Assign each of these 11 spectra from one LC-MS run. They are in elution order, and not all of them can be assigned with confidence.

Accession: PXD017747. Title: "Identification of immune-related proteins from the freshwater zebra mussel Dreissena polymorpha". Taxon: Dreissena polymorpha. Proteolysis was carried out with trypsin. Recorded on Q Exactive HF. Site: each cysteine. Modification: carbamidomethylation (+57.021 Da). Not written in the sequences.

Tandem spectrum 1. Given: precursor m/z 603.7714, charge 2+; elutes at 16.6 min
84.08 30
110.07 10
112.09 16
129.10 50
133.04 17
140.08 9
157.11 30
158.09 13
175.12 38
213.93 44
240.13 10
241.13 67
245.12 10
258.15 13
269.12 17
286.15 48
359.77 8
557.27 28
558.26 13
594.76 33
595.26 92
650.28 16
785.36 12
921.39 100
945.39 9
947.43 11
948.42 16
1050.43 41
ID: unidentified

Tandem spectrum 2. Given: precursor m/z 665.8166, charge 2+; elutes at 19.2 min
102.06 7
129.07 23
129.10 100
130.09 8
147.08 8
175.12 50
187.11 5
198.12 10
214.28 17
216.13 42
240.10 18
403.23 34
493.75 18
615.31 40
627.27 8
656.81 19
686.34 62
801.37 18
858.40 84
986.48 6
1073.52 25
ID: unassigned

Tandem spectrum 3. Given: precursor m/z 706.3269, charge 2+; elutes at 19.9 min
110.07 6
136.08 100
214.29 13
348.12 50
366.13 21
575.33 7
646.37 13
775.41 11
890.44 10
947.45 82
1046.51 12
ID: SYDVPDNGLEFR
How sure: low, 60%
Explained peaks: y8 at 947.45; y9 +V at 1046.51; b3 +SYD at 366.13; b3-H2O at 348.12; imm. Y at 136.08

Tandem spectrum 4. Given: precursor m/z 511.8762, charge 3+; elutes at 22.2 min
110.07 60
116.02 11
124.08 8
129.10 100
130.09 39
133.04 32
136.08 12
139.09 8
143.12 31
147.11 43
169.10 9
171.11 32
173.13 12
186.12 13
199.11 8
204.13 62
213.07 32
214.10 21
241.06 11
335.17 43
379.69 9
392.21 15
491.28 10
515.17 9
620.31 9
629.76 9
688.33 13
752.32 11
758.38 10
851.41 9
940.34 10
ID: CPEETCHDAVMGK
How sure: high, 90%
Species: Dreissena polymorpha
Explained peaks: y1 +K at 147.11; y2 +G at 204.13; y3 +M at 335.17; y6 +DAV at 620.31; b8++ at 515.17; y1-H2O at 129.10; y1-NH3 at 130.09; y2-H2O at 186.12; a1 at 133.04; int. AV-CO at 143.12; int. AV at 171.11; imm. H at 110.07

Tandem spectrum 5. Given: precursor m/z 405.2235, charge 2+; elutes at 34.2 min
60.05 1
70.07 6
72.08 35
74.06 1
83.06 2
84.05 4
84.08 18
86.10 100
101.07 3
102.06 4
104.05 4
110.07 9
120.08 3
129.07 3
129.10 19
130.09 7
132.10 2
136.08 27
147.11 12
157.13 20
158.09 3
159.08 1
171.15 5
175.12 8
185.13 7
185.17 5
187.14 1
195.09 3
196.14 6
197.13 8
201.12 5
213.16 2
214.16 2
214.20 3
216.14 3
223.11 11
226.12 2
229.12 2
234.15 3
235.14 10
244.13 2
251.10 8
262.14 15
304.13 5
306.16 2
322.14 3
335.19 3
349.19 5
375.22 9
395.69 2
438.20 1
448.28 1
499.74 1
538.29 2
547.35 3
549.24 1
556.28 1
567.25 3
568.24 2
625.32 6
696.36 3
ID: LASYLDK
How sure: high, 95%
Explained peaks: y1 +K at 147.11; y2 +D at 262.14; y3 +L at 375.22; y4 +Y at 538.29; y5 +S at 625.32; y6 +A at 696.36; b2 +LA at 185.13; y1-H2O at 129.10; y1-NH3 at 130.09; y2-H2O at 244.13; a2 at 157.13; int. AS at 159.08; int. LD-CO at 201.12; int. SY-CO at 223.11; int. LD at 229.12; int. SY at 251.10; int. ASY-H2O at 304.13; int. ASY at 322.14; imm. S at 60.05; imm. K-NH3 at 84.08; imm. L/I at 86.10; imm. Y at 136.08

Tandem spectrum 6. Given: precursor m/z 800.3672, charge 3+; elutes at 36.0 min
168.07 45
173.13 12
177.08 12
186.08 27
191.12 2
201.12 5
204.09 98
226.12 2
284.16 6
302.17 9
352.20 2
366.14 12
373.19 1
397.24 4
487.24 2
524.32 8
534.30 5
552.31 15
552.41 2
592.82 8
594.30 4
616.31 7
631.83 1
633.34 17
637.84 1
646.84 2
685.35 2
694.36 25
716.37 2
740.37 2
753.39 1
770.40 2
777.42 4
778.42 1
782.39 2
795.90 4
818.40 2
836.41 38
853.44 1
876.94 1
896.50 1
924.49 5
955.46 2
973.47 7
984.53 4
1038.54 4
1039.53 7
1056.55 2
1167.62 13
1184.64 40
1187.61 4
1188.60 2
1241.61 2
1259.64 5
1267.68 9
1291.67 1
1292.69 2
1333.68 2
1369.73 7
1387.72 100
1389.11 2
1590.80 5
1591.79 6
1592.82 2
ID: not identified

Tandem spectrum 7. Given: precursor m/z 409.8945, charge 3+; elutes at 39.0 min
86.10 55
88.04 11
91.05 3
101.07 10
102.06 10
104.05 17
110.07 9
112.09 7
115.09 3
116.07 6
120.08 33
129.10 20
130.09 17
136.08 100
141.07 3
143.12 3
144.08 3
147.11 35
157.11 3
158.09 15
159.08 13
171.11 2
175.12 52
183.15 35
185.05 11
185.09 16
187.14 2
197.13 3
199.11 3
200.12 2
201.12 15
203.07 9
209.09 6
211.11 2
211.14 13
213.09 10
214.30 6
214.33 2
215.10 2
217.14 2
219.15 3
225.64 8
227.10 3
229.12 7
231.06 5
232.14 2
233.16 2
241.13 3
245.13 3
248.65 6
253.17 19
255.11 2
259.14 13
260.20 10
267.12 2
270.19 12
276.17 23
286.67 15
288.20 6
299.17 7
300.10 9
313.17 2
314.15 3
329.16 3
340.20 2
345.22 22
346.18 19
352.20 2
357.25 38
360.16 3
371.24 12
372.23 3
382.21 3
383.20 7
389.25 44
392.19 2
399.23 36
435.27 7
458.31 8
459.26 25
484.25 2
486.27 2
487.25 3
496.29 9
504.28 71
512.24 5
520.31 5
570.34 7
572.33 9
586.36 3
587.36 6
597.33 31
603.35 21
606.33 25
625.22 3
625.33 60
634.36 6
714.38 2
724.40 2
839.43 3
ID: no confident match

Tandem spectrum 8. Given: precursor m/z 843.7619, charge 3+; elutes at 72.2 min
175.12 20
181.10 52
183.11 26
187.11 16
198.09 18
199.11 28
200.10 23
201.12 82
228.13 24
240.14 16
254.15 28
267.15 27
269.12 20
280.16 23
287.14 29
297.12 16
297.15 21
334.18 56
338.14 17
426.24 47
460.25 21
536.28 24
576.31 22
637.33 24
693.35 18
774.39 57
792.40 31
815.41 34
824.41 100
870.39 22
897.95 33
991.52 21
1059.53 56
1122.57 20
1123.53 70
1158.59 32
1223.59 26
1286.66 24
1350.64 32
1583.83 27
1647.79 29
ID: no peptide assigned

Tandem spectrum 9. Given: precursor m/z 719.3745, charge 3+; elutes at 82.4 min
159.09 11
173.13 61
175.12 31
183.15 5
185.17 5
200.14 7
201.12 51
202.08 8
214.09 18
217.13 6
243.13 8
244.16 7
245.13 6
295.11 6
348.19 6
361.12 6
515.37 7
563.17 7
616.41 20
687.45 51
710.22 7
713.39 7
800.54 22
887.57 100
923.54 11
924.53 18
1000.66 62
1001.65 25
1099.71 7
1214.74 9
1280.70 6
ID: unknown

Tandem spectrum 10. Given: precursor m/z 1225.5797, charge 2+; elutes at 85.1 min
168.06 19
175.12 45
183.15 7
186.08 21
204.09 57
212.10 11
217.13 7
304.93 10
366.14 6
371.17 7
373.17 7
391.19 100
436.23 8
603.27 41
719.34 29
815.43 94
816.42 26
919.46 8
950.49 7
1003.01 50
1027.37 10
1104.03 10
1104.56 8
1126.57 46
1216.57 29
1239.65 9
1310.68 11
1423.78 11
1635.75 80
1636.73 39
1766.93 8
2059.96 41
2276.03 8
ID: no peptide assigned

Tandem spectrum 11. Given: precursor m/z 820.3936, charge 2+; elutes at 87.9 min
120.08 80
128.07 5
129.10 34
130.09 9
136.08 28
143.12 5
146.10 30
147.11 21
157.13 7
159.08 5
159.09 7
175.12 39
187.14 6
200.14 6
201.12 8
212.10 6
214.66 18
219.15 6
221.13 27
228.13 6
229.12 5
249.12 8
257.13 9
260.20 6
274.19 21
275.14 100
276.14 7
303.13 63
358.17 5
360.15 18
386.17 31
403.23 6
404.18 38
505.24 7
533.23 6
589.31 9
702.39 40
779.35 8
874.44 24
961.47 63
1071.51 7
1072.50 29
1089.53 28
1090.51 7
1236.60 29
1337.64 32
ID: none found